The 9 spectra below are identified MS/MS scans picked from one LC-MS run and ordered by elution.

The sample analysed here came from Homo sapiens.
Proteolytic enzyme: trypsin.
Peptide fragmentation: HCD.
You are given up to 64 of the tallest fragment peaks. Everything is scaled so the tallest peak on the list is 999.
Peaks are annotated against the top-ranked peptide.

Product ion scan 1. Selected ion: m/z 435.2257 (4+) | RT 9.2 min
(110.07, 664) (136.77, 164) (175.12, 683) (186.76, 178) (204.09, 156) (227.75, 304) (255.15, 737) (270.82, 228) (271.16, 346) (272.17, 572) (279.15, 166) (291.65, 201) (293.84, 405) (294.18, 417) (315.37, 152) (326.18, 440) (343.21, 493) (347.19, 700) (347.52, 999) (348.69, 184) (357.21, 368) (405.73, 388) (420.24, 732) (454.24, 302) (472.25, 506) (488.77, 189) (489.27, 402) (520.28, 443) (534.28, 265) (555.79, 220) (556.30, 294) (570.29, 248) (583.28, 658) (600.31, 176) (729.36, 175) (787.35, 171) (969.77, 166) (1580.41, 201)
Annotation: y1 (175.12), y2 (272.17), y3 (343.21), y4 (472.25), y5 (600.31), b1 (420.24), b2++ (279.15), b3++ (357.21), b4++ (405.73), b4+++ (270.82), b6++ (534.28), y2-NH3 (255.15), y3-NH3 (326.18), y4-H2O (454.24), y5-NH3 (583.28), y5-H2O++ (291.65), b3-NH3++ (348.69), immonium H (110.07)
First choice: [TMTpro]-DHRPPC[Carbamidomethyl]AQEAPR 0.99

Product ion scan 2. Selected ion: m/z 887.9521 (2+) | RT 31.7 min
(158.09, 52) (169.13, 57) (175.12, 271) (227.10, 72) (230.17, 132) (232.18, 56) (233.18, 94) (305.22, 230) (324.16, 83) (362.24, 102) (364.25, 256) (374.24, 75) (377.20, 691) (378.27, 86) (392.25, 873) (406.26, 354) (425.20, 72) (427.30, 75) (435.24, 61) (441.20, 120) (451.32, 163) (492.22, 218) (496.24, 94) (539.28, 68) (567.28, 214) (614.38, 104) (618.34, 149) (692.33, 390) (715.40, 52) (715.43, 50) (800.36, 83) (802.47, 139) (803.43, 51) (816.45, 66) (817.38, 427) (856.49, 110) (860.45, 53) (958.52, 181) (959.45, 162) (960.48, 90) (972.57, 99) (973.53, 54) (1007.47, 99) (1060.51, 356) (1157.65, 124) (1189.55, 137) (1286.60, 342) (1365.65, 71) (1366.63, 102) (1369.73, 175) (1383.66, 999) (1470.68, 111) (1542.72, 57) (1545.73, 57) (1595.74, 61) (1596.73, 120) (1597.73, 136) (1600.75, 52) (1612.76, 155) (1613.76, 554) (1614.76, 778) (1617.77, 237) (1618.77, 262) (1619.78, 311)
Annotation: y1 (175.12), y3 (377.20), y4 (492.22), y7 (817.38), y10 (1060.51), y11 (1189.55), y12 (1286.60), y13 (1383.66), y13++ (692.33), b1 (392.25), b4 (715.40), b5 (816.45), b7 (958.52), y1-NH3 (158.09), y7-NH3 (800.36), y13-H2O (1365.65), y13-NH3 (1366.63), a1 (364.25), int(PE) (227.10), int(PPE) (324.16), int(PPET) (425.20), int(PVED) (441.20), int(PPETA) (496.24), int(PPETAA) (567.28), intact tag (305.22)
First choice: [TMTpro]-SPPETAAPVEDMAR 0.99
Likely interfering peptide: [TMTpro]-TPDGQGLSTYK[TMTpro], charge 2, m/z 888.00; its peaks: y1 (451.32), y2 (614.38), b3 (618.34), y3 (715.43), y4 (802.47), b6 (860.45), y6 (972.57), b7 (973.53), y8 (1157.65), y10 (1369.73)

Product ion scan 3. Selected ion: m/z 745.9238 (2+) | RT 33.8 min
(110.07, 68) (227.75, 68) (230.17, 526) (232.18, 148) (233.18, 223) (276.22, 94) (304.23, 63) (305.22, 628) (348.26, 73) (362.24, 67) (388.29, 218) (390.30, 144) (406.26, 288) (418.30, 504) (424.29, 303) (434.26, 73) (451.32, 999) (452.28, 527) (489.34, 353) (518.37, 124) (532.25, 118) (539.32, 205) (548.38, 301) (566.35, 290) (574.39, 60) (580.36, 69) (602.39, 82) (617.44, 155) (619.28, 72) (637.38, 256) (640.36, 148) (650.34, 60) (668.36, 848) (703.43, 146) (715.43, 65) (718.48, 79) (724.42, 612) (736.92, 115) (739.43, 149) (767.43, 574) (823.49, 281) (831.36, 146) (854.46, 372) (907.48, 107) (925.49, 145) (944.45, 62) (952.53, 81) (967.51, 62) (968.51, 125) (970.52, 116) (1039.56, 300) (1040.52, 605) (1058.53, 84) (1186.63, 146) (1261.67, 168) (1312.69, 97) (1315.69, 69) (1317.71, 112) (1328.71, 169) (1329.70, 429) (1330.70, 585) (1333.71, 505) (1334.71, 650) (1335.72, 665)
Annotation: y1 (451.32), y2 (566.35), y3 (637.38), y4 (724.42), y5 (823.49), y6 (952.53), y7 (1039.56), b1 (452.28), b2 (539.32), b3 (668.36), b4 (767.43), b5 (854.46), b6 (925.49), b7 (1040.52), b3-H2O (650.34), b6-H2O (907.48), a1 (424.29), a3 (640.36), a4 (739.43), p-H2O++ (736.92), intact tag (305.22)
First choice: [TMTpro]-FSEVSADK[TMTpro] 0.99

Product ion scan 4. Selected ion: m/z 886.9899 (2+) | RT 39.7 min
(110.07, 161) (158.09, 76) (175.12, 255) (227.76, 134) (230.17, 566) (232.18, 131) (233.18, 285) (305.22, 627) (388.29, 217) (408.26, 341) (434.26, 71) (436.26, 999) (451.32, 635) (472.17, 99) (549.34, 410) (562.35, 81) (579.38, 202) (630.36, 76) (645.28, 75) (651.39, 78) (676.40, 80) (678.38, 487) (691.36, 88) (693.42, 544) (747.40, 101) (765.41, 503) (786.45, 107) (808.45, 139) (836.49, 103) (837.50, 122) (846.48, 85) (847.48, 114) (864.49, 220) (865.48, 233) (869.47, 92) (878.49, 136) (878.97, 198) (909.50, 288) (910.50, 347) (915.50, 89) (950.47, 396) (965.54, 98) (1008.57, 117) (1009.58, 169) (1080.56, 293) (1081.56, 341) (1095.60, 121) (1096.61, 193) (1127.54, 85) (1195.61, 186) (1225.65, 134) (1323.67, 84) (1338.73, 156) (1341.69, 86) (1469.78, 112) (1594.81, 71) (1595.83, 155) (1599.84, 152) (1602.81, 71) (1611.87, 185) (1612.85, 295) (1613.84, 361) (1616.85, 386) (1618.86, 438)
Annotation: y1 (451.32), y2 (579.38), y3 (693.42), y4 (808.45), y5 (909.50), y6 (1008.57), y7 (1095.60), b1 (436.26), b2 (549.34), b3 (678.38), b4 (765.41), b5 (864.49), b6 (965.54), b7 (1080.56), y2-NH3 (562.35), y3-NH3 (676.40), b4-H2O (747.40), b5-H2O (846.48), a1 (408.26), a5 (836.49), p-NH3++ (878.49), intact tag (305.22), b5 isotope (865.48), b7 isotope (1081.56)
First choice: [TMTpro]-MIESVTDNQK[TMTpro] 0.99

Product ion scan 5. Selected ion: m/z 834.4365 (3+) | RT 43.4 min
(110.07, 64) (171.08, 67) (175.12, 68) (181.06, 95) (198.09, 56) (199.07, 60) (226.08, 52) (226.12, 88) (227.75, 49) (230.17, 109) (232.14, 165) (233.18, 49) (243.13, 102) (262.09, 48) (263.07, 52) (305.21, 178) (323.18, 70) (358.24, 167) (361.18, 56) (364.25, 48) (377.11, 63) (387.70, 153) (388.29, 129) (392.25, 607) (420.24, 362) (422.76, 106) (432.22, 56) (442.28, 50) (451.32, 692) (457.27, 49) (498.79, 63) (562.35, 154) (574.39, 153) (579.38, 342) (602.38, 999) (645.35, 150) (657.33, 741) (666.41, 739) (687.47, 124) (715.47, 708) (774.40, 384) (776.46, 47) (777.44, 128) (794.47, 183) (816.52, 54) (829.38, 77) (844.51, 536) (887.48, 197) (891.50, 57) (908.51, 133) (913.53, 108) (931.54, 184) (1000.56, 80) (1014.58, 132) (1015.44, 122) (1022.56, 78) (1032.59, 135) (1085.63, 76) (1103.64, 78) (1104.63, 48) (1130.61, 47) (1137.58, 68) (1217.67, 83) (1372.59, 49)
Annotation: y1 (451.32), y2 (579.38), y3 (666.41), y4 (794.47), y5 (908.51), y6 (1022.56), y7 (1137.58), b1 (392.25), b3 (602.38), b4 (715.47), b5 (844.51), b6 (931.54), b7 (1032.59), b9 (1217.67), y2-NH3 (562.35), y4-H2O (776.46), y4-NH3 (777.44), b6-H2O (913.53), b7-H2O (1014.58), b8-H2O (1085.63), a1 (364.25), a3 (574.39), a4 (687.47), a5 (816.52), int(IE) (243.13), int(NM[Oxidation]) (262.09), int(M[Oxidation]D) (263.07), int(NM[Oxidation]D) (377.11), intact tag (305.21)
First choice: [TMTpro]-SPLIESTANM[Oxidation]DNNQSQK[TMTpro] 0.99
Likely interfering peptide: [TMTpro]-DPQELLEGGNQGEGDPQAEGR, charge 3, m/z 834.07; its peaks: y1 (175.12), y2 (232.14), y3 (361.18), y4 (432.22), b3 (645.35), y6 (657.33), b4 (774.40), y8 (829.38), b5 (887.48), b6 (1000.56), y10 (1015.44)

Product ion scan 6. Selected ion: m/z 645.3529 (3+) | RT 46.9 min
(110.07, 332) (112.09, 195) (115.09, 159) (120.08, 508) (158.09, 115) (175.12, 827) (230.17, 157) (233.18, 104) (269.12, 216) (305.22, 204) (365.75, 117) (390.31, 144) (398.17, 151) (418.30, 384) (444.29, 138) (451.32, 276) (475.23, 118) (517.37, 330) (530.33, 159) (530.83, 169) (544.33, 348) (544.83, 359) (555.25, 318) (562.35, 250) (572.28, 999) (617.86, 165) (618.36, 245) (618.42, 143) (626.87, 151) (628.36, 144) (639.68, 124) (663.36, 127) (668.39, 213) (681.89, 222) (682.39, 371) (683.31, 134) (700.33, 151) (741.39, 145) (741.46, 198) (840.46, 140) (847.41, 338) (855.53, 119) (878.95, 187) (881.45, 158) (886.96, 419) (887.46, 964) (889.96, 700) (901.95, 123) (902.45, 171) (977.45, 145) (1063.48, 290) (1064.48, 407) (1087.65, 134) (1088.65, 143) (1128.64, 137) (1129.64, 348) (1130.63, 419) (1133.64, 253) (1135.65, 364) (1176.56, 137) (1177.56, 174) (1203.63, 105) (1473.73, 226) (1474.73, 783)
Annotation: y1 (175.12), y4 (475.23), y5 (572.28), y6 (700.33), y7 (847.41), y9 (1063.48), y10 (1176.56), y13 (1473.73), b7 (1087.65), b7++ (544.33), b8++ (617.86), b9++ (681.89), y1-NH3 (158.09), y5-NH3 (555.25), y6-NH3 (683.31), b4-NH3 (741.46), p-NH3+++ (639.68), int(PGN) (269.12), int(PGNE) (398.17), immonium R-NH3 (112.09), immonium F (120.08), intact tag (305.22), b7++ isotope (544.83), b8++ isotope (618.36), b7 isotope (1088.65), y10 isotope (1177.56)
First choice: [TMTpro]-RPSLLSEFQPGNER 0.99

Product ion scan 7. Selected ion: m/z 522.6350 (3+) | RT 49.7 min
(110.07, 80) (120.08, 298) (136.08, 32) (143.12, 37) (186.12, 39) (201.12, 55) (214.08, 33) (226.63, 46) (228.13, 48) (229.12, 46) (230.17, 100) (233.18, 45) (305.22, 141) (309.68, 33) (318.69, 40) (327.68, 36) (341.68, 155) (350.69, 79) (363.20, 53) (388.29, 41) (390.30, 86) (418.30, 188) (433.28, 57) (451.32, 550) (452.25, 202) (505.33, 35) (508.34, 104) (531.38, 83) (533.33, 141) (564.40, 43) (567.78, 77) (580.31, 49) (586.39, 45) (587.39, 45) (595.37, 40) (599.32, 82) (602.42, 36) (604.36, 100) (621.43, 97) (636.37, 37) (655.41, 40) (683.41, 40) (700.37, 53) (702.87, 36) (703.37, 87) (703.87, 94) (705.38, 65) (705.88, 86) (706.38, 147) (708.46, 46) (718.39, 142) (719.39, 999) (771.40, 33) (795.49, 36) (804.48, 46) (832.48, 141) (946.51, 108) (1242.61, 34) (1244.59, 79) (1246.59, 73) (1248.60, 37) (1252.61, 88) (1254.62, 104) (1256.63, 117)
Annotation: y1 (451.32), y2 (564.40), y3 (621.43), y4 (708.46), y5 (795.49), b1 (452.25), b2 (599.32), b3 (700.37), b4 (771.40), b3-CH4SO (636.37), immonium F (120.08), intact tag (305.22)
First choice: [TMTpro]-M[Oxidation]FTASSGIK[TMTpro] 0.99

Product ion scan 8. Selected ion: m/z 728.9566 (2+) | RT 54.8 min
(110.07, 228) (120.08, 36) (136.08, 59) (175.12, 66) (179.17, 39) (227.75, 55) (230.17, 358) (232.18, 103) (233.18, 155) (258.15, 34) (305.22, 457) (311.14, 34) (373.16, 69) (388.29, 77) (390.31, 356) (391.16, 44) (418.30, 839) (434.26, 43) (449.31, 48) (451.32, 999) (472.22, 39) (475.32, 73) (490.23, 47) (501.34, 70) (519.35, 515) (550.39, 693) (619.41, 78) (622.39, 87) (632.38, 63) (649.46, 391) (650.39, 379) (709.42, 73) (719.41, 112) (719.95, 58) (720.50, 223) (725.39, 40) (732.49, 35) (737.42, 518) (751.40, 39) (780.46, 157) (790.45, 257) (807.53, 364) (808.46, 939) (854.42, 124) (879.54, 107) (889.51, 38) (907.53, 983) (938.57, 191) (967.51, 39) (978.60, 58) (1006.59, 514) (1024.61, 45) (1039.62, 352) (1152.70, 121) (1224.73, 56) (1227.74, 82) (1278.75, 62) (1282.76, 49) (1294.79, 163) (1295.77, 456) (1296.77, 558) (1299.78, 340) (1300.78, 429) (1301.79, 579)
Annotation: y1 (451.32), y2 (550.39), y3 (649.46), y4 (720.50), y5 (807.53), y6 (938.57), y7 (1039.62), b1 (418.30), b2 (519.35), b3 (650.39), b4 (737.42), b5 (808.46), b6 (907.53), b7 (1006.59), b2-H2O (501.34), b3-H2O (632.38), b4-H2O (719.41), b5-H2O (790.45), b6-H2O (889.51), a1 (390.31), a3 (622.39), a4 (709.42), a5 (780.46), a7 (978.60), p-H2O++ (719.95), int(SAV) (258.15), int(TMSA) (391.16), intact tag (305.22)
First choice: [TMTpro]-LTMSAVVK[TMTpro] 0.99

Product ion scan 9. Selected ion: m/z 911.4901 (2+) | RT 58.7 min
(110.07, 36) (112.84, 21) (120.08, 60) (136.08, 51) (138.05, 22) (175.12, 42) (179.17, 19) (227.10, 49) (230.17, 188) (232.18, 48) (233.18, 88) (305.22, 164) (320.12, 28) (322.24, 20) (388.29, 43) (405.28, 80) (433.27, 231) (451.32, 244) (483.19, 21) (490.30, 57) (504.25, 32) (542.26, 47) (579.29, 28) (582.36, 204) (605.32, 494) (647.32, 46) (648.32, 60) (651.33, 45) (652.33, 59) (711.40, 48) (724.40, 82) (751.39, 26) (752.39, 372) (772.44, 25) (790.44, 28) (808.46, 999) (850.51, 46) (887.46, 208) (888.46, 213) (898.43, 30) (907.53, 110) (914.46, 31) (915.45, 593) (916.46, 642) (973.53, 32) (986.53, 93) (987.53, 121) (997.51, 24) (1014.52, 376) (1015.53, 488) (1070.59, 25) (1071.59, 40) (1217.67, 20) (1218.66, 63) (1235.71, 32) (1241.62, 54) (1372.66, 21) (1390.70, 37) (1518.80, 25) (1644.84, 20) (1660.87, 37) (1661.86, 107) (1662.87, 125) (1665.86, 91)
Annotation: y1 (451.32), y2 (582.36), y3 (711.40), y4 (808.46), y5 (907.53), y6 (1070.59), y7 (1217.67), b1 (433.27), b2 (490.30), b3 (605.32), b4 (752.39), b5 (915.45), b6 (1014.52), y4-H2O (790.44), b5-NH3 (898.43), a1 (405.28), a4 (724.40), a5 (887.46), a6 (986.53), int(PE) (227.10), int(GDF) (320.12), int(GDFY) (483.19), immonium F (120.08), immonium Y (136.08), intact tag (305.22), a5 isotope (888.46), b5 isotope (916.46)
First choice: [TMTpro]-QGDFYVPEMK[TMTpro] 0.99